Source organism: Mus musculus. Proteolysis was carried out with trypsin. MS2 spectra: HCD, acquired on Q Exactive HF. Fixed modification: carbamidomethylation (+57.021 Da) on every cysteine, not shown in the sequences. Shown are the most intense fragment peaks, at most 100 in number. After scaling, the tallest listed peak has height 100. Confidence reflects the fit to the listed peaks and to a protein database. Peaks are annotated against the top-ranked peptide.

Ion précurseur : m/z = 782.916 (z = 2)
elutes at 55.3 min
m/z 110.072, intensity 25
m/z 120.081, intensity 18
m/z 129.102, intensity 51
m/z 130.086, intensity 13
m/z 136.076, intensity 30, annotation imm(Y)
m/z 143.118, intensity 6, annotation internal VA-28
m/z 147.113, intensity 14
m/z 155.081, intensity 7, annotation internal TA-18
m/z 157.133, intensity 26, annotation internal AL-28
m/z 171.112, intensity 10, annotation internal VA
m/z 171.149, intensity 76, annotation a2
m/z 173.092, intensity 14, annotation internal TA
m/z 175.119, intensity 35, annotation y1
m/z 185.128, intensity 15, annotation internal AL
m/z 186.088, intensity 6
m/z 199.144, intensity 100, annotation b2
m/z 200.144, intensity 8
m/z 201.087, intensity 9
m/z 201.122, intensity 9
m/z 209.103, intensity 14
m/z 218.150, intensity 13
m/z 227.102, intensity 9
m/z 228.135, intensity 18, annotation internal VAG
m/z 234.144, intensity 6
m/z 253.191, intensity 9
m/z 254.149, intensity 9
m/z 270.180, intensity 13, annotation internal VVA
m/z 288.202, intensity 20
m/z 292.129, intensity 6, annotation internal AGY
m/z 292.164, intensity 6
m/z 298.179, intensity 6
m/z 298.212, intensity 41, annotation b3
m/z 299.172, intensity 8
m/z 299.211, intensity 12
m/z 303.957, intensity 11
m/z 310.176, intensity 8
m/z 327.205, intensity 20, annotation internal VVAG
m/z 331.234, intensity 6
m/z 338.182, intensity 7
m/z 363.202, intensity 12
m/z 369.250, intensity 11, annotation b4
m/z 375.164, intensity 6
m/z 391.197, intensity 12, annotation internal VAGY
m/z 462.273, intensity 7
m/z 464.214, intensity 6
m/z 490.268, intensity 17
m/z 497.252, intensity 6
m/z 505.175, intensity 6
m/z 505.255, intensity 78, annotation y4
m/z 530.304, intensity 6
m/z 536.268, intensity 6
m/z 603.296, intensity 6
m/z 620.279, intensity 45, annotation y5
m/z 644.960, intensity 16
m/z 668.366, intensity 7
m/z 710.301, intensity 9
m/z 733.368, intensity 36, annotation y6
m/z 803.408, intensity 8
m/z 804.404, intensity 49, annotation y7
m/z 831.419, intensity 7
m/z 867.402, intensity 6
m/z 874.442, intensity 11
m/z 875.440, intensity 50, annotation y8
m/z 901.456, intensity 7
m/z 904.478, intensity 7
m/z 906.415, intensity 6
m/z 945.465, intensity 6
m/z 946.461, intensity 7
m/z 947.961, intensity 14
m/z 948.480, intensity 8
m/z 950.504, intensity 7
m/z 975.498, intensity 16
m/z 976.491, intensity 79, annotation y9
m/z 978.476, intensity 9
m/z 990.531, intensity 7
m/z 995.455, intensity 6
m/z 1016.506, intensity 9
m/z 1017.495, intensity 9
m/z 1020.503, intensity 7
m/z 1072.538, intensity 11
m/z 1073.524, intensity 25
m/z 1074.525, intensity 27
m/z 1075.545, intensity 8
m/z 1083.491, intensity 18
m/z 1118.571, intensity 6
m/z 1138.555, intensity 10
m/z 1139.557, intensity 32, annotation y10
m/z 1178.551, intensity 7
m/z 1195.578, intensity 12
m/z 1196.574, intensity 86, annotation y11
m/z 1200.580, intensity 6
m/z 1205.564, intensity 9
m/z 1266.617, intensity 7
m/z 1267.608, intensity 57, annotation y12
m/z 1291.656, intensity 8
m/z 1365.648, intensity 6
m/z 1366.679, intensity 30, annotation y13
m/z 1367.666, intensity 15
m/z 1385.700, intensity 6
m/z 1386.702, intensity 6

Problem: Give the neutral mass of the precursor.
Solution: The expression (m/z − 1.00728) × 2 evaluates to 1563.817 Da.

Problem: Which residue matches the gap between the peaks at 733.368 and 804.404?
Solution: Taking the difference yields 71.036, in agreement with alanine (A), residue mass 71.037.

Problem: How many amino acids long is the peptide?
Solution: Number of residues: 15.

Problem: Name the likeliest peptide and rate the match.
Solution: VVVAGYTAALN(+0.98)CAVR
Match probability: 0.99

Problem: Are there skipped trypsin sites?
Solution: Count: 0.